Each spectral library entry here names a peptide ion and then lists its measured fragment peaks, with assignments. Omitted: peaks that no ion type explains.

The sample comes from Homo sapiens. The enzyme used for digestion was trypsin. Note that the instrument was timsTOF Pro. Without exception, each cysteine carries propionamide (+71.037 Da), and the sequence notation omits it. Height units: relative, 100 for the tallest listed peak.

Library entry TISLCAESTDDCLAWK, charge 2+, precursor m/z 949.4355
284.162 | 57 b3-H2O
302.170 | 36 b3
333.193 | 59 y2
375.169 | 28 int(SLC)
397.244 | 66 b4-H2O
404.232 | 55 y3
415.253 | 39 b4
517.318 | 23 y4
589.301 | 24 b5
642.329 | 50 b6-H2O
691.361 | 24 y5
733.814 | 26 y12-NH3++
742.315 | 31 y12++
789.378 | 44 b7
806.392 | 64 y6
921.413 | 23 y7
940.448 | 30 precursor-H2O++
1022.453 | 40 y8
1109.488 | 91 y9
1238.547 | 30 y10
1309.559 | 100 y11
1483.621 | 28 y12
1484.613 | 31 y12 isotope
Posterior probability: 0.99

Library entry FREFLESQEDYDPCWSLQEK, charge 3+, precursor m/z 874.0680
386.197 | 3 y3-H2O
404.214 | 21 y3
446.223 | 4 b7-H2O++
455.232 | 7 b7++
510.247 | 11 b8-H2O++
517.302 | 15 y4
519.255 | 4 b8++
523.164 | 18 int(EDYD)
531.261 | 72 y8++
580.287 | 16 b4
583.779 | 14 b9++
588.768 | 28 y9++
604.331 | 46 y5
632.289 | 4 b10-H2O++
641.292 | 28 b10++
670.306 | 5 y10++
693.374 | 29 b5
722.810 | 3 b11++
773.372 | 6 y6-NH3
780.338 | 40 b12++
790.406 | 26 y6
822.414 | 42 b6
868.053 | 5 precursor-H2O+++
868.388 | 10 precursor-NH3+++
909.443 | 9 b7
964.454 | 6 y7
965.453 | 6 y7 isotope
1020.462 | 4 b8-NH3
1037.500 | 18 b8
1061.509 | 100 y8
1108.967 | 4 b17++
1166.551 | 6 b9
1176.527 | 31 y9
1237.533 | 6 b19++
1281.585 | 4 b10
1339.593 | 3 y10
1454.617 | 5 y11
1559.657 | 15 b12
Posterior probability: 0.99

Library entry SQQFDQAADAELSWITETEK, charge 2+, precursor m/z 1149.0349
344.154 | 18 b3
377.200 | 32 y3
491.226 | 31 b4
506.244 | 19 y4
588.250 | 11 b5-H2O
606.251 | 39 b5
607.292 | 83 y5
609.300 | 14 y10-H2O++
702.372 | 11 y6-H2O
716.298 | 19 b6-H2O
720.377 | 83 y6
734.303 | 34 b6
805.342 | 100 b7
876.384 | 37 b8
906.467 | 17 y7
991.418 | 16 b9
993.483 | 31 y8
1032.468 | 14 y18-H2O++
1062.444 | 12 b10
1140.024 | 42 precursor-H2O++
1306.660 | 12 y11
1492.700 | 40 y13
1563.732 | 15 y14
Posterior probability: 0.99